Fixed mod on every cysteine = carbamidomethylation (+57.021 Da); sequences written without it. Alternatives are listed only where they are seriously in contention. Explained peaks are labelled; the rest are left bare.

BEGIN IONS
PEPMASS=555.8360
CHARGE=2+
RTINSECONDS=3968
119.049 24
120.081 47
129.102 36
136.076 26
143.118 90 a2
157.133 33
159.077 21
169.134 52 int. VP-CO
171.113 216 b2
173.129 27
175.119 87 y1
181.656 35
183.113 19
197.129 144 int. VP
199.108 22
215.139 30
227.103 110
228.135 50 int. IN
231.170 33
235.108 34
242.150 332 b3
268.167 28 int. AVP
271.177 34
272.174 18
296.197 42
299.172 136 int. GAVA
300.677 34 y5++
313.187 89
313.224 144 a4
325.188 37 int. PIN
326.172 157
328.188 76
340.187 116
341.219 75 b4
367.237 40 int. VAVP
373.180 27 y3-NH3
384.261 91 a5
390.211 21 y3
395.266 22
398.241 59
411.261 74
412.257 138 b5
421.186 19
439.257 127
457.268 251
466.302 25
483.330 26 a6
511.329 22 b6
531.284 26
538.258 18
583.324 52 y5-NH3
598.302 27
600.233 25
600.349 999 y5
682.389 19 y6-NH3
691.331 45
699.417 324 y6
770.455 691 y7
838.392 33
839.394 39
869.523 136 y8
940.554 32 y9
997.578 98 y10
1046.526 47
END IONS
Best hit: LGAVAVPINTR
Reliability: secure
Modifications: none
Molecular formula: C49H87N15O14
Cleavages seen: 8 of 10
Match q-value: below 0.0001
Measured neutral mass: 1109.657 Da

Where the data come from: Sampled organism(s): Mycobacterium tuberculosis H37Rv. The protease here was trypsin. Note that the instrument was Orbitrap Eclipse.